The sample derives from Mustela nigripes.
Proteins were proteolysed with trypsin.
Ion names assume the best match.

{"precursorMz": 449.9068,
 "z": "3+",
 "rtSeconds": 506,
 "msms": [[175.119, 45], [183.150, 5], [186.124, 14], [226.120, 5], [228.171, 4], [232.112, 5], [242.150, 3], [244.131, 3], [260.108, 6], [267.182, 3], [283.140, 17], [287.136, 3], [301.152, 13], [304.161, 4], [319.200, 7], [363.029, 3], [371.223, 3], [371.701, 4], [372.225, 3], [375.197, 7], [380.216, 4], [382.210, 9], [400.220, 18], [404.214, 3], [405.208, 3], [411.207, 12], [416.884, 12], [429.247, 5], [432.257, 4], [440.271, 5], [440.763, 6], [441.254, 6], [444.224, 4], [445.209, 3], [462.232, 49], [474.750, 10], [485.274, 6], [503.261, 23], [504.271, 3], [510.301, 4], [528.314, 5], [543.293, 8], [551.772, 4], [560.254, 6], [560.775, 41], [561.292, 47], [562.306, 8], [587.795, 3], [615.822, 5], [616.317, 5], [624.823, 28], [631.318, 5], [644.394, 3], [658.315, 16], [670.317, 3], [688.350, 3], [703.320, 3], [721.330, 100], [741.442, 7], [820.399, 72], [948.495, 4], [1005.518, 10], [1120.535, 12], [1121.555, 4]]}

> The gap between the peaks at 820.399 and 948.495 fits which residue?
With a residue mass of 128.095, lysine (K) matches the gap of 128.096.

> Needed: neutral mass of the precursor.
1346.699 Da = 3 × (m/z − 1.00728).

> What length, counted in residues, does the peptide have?
Number of residues: 12.

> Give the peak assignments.
175.119 -> y1 | 304.161 -> y2 | 375.197 -> y3 | 462.232 -> y4 | 721.330 -> y6 | 820.399 -> y7 | 948.495 -> y8 | 474.750 -> y8^2+ | 1005.518 -> y9 | 503.261 -> y9^2+ | 1120.535 -> y10 | 560.775 -> y10^2+ | 624.823 -> y11^2+ | 416.884 -> y11^3+ | 228.171 -> b2 | 400.220 -> b4 | 528.314 -> b5 | 287.136 -> y2-NH3 | 444.224 -> y4-H2O | 445.209 -> y4-NH3 | 543.293 -> y5-H2O | 703.320 -> y6-H2O | 551.772 -> y10-H2O^2+ | 615.822 -> y11-H2O^2+ | 382.210 -> b4-H2O | 510.301 -> b5-H2O | 372.225 -> a4 | 186.124 -> GK internal | 232.112 -> VC(+57.02)-CO internal | 244.131 -> KD internal | 260.108 -> VC(+57.02) internal | 301.152 -> KDG internal | 429.247 -> KDGK internal

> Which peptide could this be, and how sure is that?
VKDGKVC(+57.02)VSAER
Probability correct: 0.99
Other candidates: none close